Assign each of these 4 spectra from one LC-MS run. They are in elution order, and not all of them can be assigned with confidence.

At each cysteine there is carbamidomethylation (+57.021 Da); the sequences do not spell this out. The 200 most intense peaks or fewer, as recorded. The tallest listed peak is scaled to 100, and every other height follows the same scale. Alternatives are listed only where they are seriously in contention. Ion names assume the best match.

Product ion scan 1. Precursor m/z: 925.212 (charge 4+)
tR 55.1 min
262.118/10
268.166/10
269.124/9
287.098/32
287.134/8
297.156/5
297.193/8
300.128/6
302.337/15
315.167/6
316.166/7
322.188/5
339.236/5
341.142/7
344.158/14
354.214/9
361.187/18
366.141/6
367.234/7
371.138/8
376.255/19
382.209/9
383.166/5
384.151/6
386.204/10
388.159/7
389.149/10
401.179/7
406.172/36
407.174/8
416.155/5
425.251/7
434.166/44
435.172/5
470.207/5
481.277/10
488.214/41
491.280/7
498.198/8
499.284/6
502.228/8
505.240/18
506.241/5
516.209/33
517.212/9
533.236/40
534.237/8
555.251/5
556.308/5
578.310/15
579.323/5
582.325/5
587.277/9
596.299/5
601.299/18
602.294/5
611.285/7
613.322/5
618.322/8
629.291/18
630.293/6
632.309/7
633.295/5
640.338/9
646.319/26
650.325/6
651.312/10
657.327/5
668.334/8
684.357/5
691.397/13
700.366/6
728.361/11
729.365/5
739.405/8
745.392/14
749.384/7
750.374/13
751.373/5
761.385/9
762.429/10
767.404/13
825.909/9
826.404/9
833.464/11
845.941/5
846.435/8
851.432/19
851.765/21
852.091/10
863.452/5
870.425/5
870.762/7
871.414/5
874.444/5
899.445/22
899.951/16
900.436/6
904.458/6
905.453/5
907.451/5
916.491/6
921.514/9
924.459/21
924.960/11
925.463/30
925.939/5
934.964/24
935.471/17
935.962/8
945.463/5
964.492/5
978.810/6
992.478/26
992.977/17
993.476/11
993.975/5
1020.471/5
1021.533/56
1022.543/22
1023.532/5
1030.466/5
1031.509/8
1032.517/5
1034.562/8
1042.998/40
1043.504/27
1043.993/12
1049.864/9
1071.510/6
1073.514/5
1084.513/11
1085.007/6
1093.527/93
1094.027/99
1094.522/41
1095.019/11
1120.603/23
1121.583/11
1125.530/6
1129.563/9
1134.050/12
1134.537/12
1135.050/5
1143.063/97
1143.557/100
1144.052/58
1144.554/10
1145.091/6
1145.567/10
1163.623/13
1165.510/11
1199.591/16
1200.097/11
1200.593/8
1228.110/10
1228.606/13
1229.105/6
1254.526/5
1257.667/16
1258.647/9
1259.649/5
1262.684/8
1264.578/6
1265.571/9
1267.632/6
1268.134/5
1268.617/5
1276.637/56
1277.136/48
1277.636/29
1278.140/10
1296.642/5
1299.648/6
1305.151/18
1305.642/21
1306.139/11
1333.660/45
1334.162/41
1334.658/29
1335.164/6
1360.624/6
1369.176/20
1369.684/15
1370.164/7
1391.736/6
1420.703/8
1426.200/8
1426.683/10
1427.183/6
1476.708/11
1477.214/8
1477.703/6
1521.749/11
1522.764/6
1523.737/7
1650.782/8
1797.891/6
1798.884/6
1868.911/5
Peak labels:
- 262.118: int(NF)
- 268.166: int(PGI)
- 269.124: int(GGPG)
- 287.098: b3
- 287.134: int(TNA)
- 297.156: int(VTN-H2O)
- 300.128: int(NAGG)
- 315.167: int(VTN)
- 344.158: int(TNAG)
- 361.187: int(NFV)
- 367.234: int(PGIV)
- 376.255: y3
- 386.204: int(VTNA)
- 406.172: a4
- 407.174: a4 isotope
- 416.155: b4-H2O
- 434.166: b4
- 435.172: b4 isotope
- 491.280: y4
- 505.240: a5
- 506.241: a5 isotope
- 516.209: b5-NH3
- 517.212: b5-NH3 isotope
- 533.236: b5
- 534.237: b5 isotope
- 578.310: y5
- 618.322: a6
- 629.291: b6-NH3
- 630.293: b6-NH3 isotope
- 646.319: b6
- 691.397: y6
- 728.361: b7-NH3
- 729.365: b7-NH3 isotope
- 745.392: b7
- 761.385: y14++
- 762.429: y7
- 825.909: y15++
- 826.404: y15++ isotope
- 833.464: y8
- 846.435: b8
- 851.432: y24+++
- 851.765: y24+++ isotope
- 870.425: y25+++
- 870.762: y25+++ isotope
- 899.445: y16++
- 899.951: y16++ isotope
- 924.960: parent++++
- 934.964: y17++
- 935.471: y17++ isotope
- 992.478: y18++
- 992.977: y18++ isotope
- 993.476: y18++ 2nd isotope
- 993.975: y18++ 3rd isotope
- 1021.533: y10
- 1022.543: y10 isotope
- 1031.509: b10
- 1032.517: b10 isotope
- 1042.998: y19++
- 1043.504: y19++ isotope
- 1071.510: b11-NH3
- 1084.513: y20-H2O++
- 1085.007: y20-H2O++ isotope
- 1093.527: y20++
- 1094.027: y20++ isotope
- 1094.522: y20++ 2nd isotope
- 1095.019: y20++ 3rd isotope
- 1120.603: y11
- 1134.050: y21-H2O++
- 1134.537: y21-NH3++
- 1143.063: y21++
- 1143.557: y21++ isotope
- 1144.052: y21++ 2nd isotope
- 1144.554: y21++ 3rd isotope
- 1199.591: y22++
- 1200.097: y22++ isotope
- 1200.593: y22++ 2nd isotope
- 1228.110: y23++
- 1228.606: y23++ isotope
- 1229.105: y23++ 2nd isotope
- 1257.667: y12
- 1267.632: y24-H2O++
- 1268.134: y24-H2O++ isotope
- 1276.637: y24++
- 1277.136: y24++ isotope
- 1277.636: y24++ 2nd isotope
- 1278.140: y24++ 3rd isotope
- 1296.642: y25-NH3++
- 1299.648: b14
- 1305.151: y25++
- 1333.660: y26++
- 1334.162: y26++ isotope
- 1334.658: y26++ 2nd isotope
- 1335.164: y26++ 3rd isotope
- 1369.176: y27++
- 1369.684: y27++ isotope
- 1420.703: y13
- 1426.200: y28++
- 1476.708: y29++
- 1477.214: y29++ isotope
- 1477.703: y29++ 2nd isotope
- 1797.891: y16
- 1798.884: y16 isotope
- 1868.911: y17
Candidates:
* GDNFVIVTNAGGPGIVTTDAFETYHVGMAALSDKTK as its M+1 isotope (99%)
Modified residues: none
Chemical formula: C163H254N42O54S
Calculated mass: 3695.8141 Da
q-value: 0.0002
Observed mass: 3696.819 Da (M+1 peak)

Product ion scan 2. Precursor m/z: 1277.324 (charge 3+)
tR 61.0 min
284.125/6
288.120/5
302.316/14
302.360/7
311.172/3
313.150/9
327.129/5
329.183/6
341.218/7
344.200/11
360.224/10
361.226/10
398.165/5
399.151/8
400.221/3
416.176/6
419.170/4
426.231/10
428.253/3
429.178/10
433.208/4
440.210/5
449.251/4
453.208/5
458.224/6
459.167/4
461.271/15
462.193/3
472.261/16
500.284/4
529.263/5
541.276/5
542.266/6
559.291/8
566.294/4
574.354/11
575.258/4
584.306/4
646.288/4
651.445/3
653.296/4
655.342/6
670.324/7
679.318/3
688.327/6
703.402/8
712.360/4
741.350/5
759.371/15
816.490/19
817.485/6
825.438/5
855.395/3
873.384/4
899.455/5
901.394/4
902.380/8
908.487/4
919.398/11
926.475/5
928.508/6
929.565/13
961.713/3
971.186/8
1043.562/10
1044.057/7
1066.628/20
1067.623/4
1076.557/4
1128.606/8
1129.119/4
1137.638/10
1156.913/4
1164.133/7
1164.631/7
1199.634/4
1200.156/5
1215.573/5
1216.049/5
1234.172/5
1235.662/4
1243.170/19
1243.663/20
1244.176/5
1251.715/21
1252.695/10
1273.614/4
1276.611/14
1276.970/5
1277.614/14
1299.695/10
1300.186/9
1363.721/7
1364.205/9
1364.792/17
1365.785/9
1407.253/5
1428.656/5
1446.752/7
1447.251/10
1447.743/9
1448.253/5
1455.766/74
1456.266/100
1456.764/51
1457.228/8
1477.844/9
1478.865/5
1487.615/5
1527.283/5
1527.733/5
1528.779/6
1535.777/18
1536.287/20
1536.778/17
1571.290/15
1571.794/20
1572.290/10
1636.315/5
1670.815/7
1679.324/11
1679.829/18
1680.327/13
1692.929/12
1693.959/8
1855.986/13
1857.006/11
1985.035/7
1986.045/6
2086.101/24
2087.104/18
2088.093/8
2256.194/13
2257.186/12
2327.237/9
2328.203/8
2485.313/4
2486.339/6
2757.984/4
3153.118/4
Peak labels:
- 288.120: int(SEA)
- 311.172: int(LQS-H2O)
- 313.150: int(PSGA)
- 329.183: int(LQS)
- 341.218: int(VLQ)
- 344.200: b3
- 360.224: y4
- 416.176: int(QSEA)
- 426.231: int(PSGAI)
- 458.224: int(LQSE)
- 461.271: y5
- 472.261: b4
- 541.276: b5-H2O
- 542.266: b5-NH3
- 559.291: b5
- 574.354: y6
- 670.324: b6-H2O
- 688.327: b6
- 703.402: y7
- 741.350: b7-H2O
- 759.371: b7
- 816.490: y8
- 901.394: b8-H2O
- 902.380: b8-NH3
- 919.398: b8
- 928.508: y17++
- 929.565: y9
- 1043.562: y19++
- 1044.057: y19++ isotope
- 1066.628: y10
- 1067.623: y10 isotope
- 1128.606: y21++
- 1137.638: y11
- 1164.133: y22++
- 1164.631: y22++ isotope
- 1199.634: y23++
- 1234.172: y24-H2O++
- 1243.170: y24++
- 1243.663: y24++ isotope
- 1244.176: y24++ 2nd isotope
- 1251.715: y12
- 1299.695: y25++
- 1300.186: y25++ isotope
- 1363.721: y27++
- 1364.792: y13
- 1365.785: y13 isotope
- 1407.253: y28++
- 1446.752: y29-H2O++
- 1447.251: y29-H2O++ isotope
- 1447.743: y29-H2O++ 2nd isotope
- 1448.253: y29-H2O++ 3rd isotope
- 1455.766: y29++
- 1456.266: y29++ isotope
- 1456.764: y29++ 2nd isotope
- 1477.844: y14
- 1527.283: y30-NH3++
- 1535.777: y30++
- 1536.287: y30++ isotope
- 1536.778: y30++ 2nd isotope
- 1571.290: y31++
- 1571.794: y31++ isotope
- 1572.290: y31++ 2nd isotope
- 1670.815: y33-NH3++
- 1679.324: y33++
- 1679.829: y33++ isotope
- 1680.327: y33++ 2nd isotope
- 1692.929: y16
- 1855.986: y17
- 1985.035: y18
- 1986.045: y18 isotope
- 2086.101: y19
- 2087.104: y19 isotope
- 2088.093: y19 2nd isotope
- 2256.194: y21
- 2257.186: y21 isotope
- 2327.237: y22
- 2485.313: y24
Candidates:
* MVLQSEACPSGAISAAGITEYNTLLNAHILELTGGVK as its M+1 isotope (99%)
Modified residues: only the fixed ones
Chemical formula: C166H274N44O55S2
Calculated mass: 3827.9438 Da
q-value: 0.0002
Observed mass: 3828.950 Da (M+1 peak)

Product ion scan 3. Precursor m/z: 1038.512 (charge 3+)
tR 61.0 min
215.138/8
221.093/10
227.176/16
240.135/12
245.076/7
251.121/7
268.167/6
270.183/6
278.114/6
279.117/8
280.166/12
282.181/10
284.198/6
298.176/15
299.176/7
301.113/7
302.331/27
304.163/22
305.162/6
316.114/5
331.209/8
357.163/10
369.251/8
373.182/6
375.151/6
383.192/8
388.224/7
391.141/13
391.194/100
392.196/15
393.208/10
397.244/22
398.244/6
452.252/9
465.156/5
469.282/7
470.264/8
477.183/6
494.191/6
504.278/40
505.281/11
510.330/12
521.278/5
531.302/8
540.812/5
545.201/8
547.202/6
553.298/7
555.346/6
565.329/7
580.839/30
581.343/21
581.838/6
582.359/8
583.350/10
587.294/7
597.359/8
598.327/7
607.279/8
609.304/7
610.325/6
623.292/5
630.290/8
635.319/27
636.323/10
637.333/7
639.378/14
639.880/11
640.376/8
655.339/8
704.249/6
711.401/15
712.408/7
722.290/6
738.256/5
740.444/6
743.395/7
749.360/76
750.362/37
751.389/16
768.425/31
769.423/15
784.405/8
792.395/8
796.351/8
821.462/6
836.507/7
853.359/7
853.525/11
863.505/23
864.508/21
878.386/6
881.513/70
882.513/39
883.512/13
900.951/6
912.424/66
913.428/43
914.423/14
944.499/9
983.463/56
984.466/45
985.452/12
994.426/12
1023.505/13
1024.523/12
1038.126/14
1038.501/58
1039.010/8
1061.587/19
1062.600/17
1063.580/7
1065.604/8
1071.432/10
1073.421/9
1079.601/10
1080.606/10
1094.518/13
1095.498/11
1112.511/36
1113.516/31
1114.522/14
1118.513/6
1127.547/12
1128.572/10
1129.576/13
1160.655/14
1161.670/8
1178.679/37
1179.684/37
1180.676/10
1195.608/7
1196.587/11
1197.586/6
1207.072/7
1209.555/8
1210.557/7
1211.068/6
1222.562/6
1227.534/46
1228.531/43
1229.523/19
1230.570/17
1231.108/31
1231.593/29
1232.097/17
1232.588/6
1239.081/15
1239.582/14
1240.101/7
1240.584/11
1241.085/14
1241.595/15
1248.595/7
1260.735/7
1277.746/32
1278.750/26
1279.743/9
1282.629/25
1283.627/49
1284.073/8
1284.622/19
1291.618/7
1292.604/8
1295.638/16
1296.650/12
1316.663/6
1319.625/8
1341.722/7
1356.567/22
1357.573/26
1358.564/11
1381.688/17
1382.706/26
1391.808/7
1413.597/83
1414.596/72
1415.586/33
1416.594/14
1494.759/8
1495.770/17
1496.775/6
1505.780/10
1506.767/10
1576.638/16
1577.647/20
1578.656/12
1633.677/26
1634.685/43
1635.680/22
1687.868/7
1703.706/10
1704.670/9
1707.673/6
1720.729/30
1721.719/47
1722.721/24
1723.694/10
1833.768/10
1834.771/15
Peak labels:
- 221.093: int(GY)
- 227.176: b2
- 245.076: int(ED)
- 268.167: int(GLP)
- 278.114: int(YN)
- 280.166: int(PTV-H2O)
- 284.198: b3
- 298.176: int(PTV)
- 304.163: y2
- 316.114: int(DEA)
- 373.182: y3-H2O
- 391.194: y3
- 392.196: y3 isotope
- 397.244: int(PTVV)
- 398.244: int(PTVV) isotope
- 452.252: b5-H2O
- 470.264: b5
- 504.278: y4
- 505.281: y4 isotope
- 510.330: int(PTVVI)
- 555.346: a6
- 565.329: b6-H2O
- 583.350: b6
- 597.359: int(PTVVIS)
- 635.319: y5
- 636.323: y5 isotope
- 711.401: b7
- 712.408: b7 isotope
- 749.360: y6
- 750.362: y6 isotope
- 751.389: b8-NH3
- 768.425: b8
- 769.423: b8 isotope
- 863.505: b9-H2O
- 864.508: b9-H2O isotope
- 881.513: b9
- 882.513: b9 isotope
- 883.512: b9 2nd isotope
- 912.424: y7
- 913.428: y7 isotope
- 914.423: y7 2nd isotope
- 983.463: y8
- 984.466: y8 isotope
- 1061.587: b11-H2O
- 1079.601: b11
- 1080.606: b11 isotope
- 1112.511: y9
- 1113.516: y9 isotope
- 1114.522: y9 2nd isotope
- 1160.655: b12-H2O
- 1178.679: b12
- 1179.684: b12 isotope
- 1227.534: y10
- 1228.531: y10 isotope
- 1260.735: b13-NH3
- 1277.746: b13
- 1278.750: b13 isotope
- 1279.743: b13 2nd isotope
- 1356.567: y11
- 1357.573: y11 isotope
- 1413.597: y12
- 1414.596: y12 isotope
- 1633.677: y14
- 1634.685: y14 isotope
- 1635.680: y14 2nd isotope
- 1703.706: y15-NH3
- 1720.729: y15
- 1721.719: y15 isotope
- 1722.721: y15 2nd isotope
Candidates:
* LLGEGLQGLPTVVISGYGEDEAYNMLSER as its M+3 isotope (90%)
Modified residues: none
Chemical formula: C136H216N34O47S
Calculated mass: 3109.5278 Da
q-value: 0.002
Observed mass: 3112.514 Da (M+3 peak)

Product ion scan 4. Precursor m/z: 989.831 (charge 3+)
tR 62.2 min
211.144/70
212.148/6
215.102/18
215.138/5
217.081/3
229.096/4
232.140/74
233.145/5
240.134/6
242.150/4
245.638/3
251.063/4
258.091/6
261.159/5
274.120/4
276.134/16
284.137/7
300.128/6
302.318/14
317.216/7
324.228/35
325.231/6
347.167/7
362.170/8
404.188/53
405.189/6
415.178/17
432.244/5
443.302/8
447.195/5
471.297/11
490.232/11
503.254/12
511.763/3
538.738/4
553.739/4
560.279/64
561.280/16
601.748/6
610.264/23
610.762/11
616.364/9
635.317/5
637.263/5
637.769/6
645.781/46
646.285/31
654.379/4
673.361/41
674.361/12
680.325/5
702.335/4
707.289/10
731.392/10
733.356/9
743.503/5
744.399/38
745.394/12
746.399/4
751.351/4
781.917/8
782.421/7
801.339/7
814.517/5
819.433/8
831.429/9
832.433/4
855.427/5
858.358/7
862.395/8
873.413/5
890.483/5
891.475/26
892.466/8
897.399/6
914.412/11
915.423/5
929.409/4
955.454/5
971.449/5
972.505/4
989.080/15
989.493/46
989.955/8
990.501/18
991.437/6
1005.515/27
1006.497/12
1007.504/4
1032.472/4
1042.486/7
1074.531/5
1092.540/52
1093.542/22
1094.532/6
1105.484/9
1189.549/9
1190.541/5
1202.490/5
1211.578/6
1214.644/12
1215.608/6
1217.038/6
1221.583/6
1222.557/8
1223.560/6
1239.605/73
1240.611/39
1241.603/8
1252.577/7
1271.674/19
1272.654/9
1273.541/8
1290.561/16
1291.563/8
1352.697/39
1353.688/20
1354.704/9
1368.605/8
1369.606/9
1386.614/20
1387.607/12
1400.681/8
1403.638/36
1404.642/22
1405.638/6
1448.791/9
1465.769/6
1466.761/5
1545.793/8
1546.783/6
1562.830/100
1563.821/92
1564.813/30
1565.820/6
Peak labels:
- 211.144: int(LP)
- 212.148: int(LP) isotope
- 215.102: b2
- 232.140: y2
- 233.145: y2 isotope
- 242.150: int(ALG)
- 261.159: int(IF)
- 276.134: int(FQ)
- 300.128: int(NNA)
- 324.228: int(LPI)
- 325.231: int(LPI) isotope
- 347.167: y3
- 362.170: b3
- 404.188: y4
- 405.189: y4 isotope
- 471.297: int(PIIF)
- 490.232: b4
- 503.254: y5
- 560.279: y6
- 561.280: y6 isotope
- 601.748: b10-NH3++
- 610.264: b10++
- 610.762: b10++ isotope
- 637.263: b11-NH3++
- 637.769: b11-NH3++ isotope
- 645.781: b11++
- 646.285: b11++ isotope
- 673.361: y7
- 674.361: y7 isotope
- 702.335: b12++
- 733.356: b6
- 744.399: y8
- 781.917: y15++
- 782.421: y15++ isotope
- 855.427: b15-NH3++
- 862.395: b7
- 891.475: y9
- 991.437: b8
- 1005.515: y10
- 1074.531: y11-H2O
- 1092.540: y11
- 1093.542: y11 isotope
- 1105.484: b9
- 1202.490: b10-NH3
- 1221.583: y12-H2O
- 1239.605: y12
- 1240.611: y12 isotope
- 1272.654: b23-H2O++
- 1273.541: b11-NH3
- 1290.561: b11
- 1291.563: b11 isotope
- 1352.697: y13
- 1353.688: y13 isotope
- 1386.614: b12-NH3
- 1387.607: b12-NH3 isotope
- 1403.638: b12
- 1404.642: b12 isotope
- 1405.638: b12 2nd isotope
- 1465.769: y14
- 1466.761: y14 isotope
- 1545.793: y15-NH3
- 1562.830: y15
- 1563.821: y15 isotope
- 1564.813: y15 2nd isotope
- 1565.820: y15 3rd isotope
Candidates:
* DVFQKDEENNALPIIFSNFALGVGDGR as its M+2 isotope (65%)
* DVFQKDEENNALPILFSNFALGVGDGR as its M+2 isotope (30%)
The sequence fits with Ile and with Leu.
Observed mass: 2966.471 Da (M+2 peak)

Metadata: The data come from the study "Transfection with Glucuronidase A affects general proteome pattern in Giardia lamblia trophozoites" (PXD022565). The analysed material came from Giardia duodenalis assemblage B. Trophozoite pellets lysed in 8 M urea, reduced, alkylated, acetone precipitated, trypsin digested; 500 ng injected in triplicate on EASY-nLC 1000 C18 60 min gradient, Q Exactive HF, top-15 data-dependent acquisition. The protease used was trypsin. Fragmentation: HCD; instrument: Q Exactive HF.